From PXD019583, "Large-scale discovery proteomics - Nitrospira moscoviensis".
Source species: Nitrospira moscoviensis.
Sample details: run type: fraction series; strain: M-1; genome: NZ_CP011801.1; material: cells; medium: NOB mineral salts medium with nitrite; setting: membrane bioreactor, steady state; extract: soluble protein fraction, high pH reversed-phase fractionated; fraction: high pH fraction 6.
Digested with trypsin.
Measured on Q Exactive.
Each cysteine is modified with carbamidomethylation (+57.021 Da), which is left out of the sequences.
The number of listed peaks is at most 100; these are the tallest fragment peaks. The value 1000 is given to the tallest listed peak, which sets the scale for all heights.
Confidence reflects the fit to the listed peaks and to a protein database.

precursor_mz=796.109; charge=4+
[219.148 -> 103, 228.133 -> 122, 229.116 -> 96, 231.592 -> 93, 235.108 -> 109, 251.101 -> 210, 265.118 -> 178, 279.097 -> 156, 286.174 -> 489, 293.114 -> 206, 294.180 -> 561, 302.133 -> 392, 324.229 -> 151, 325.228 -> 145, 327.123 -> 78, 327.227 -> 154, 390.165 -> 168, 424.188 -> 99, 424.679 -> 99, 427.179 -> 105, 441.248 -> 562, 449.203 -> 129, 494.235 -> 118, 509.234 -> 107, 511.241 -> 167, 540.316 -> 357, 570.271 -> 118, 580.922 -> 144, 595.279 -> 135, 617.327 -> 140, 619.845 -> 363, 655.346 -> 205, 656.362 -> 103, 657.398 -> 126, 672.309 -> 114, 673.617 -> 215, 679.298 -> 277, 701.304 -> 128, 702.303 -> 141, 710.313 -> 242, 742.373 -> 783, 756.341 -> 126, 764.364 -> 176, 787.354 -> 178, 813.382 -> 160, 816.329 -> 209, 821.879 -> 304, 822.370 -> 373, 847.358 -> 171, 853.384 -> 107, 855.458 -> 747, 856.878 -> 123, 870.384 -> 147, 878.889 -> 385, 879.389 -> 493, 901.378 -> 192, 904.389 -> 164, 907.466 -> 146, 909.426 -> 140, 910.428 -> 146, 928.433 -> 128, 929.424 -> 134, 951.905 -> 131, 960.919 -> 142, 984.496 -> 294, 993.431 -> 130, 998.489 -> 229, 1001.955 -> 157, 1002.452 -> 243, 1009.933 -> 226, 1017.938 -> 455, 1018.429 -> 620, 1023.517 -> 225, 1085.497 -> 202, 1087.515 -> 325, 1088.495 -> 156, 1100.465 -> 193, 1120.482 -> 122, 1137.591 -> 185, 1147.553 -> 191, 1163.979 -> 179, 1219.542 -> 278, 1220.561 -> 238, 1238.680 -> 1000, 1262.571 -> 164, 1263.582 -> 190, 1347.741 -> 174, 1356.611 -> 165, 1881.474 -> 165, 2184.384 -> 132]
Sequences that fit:
* LDQHTDHCLVHTGQNYDYELSDVFFK 0.99
Matched intensity: 41%
Source protein: UDP-N-acetylglucosamine 2-epimerase (NITMOv2_3487, A0A0K2GG94)
Order not fixed by the main ion series: L1-D2, Q3-H4, C8-L9, T12-Q14, F25-K26
Identified fragments:
229.116	b2
294.180	y2
302.133	internal SDV
424.188	b7^2
441.248	y3
449.203	internal SDVF
494.235	b4
509.234	internal DVFF
540.316	y4
595.279	b5
655.346	y5
710.313	b6
742.373	y6
821.879	b14^2
847.358	b7
855.458	y7
870.384	b15-NH3^2
878.889	b15^2
879.389	b15^2+i
951.905	b16-NH3^2
984.496	y8
1017.938	b17^2
1120.482	b9
1147.553	y9
1163.979	b19^2
1219.542	b10
1262.571	y10
1263.582	y10+i
1356.611	b11